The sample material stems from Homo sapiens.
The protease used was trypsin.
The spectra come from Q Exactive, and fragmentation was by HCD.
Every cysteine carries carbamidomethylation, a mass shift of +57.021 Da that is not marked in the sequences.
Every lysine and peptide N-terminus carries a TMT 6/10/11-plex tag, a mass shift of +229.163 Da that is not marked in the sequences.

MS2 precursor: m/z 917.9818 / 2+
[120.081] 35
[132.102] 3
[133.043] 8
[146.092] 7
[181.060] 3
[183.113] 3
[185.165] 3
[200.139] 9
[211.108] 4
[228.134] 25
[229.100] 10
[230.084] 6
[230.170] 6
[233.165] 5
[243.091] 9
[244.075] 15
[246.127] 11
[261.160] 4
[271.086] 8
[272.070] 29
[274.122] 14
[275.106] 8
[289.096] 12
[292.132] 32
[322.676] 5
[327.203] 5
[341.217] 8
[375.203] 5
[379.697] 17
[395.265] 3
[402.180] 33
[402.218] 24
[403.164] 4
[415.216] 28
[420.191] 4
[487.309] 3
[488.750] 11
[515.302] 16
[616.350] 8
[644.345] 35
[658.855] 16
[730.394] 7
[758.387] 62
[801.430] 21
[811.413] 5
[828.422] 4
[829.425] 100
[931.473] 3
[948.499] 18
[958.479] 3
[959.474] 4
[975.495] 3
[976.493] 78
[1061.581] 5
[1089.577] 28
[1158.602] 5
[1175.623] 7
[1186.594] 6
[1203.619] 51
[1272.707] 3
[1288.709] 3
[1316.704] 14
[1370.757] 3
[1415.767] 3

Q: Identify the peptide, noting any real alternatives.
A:
  GDLENAFLNLVQCI | 0.99

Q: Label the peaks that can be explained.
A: 132.102 (y1+); 292.132 (y2+); 420.191 (y3+); 402.218 (b2+); 515.302 (b3+); 644.345 (b4+); 758.387 (b5+); 829.425 (b6+); 976.493 (b7+); 1089.577 (b8+); 1203.619 (b9+); 1316.704 (b10+); 1415.767 (b11+); 274.122 (y2-H2O+); 402.180 (y3-H2O+); 403.164 (y3-NH3+); 811.413 (b6-H2O+); 958.479 (b7-H2O+); 959.474 (b7-NH3+); 1186.594 (b9-NH3+); 487.309 (a3+); 616.350 (a4+); 730.394 (a5+); 801.430 (a6+); 948.499 (a7+); 1061.581 (a8+); 1175.623 (a9+); 1288.709 (a10+); 200.139 (int LN-CO); 228.134 (int LN); 233.165 (int FL-CO); 261.160 (int FL); 289.096 (int QC); 327.203 (int NLV); 341.217 (int LNL); 375.203 (int FLN); 120.081 (immonium F); 133.043 (immonium C(cam)); 230.170 (intact tag)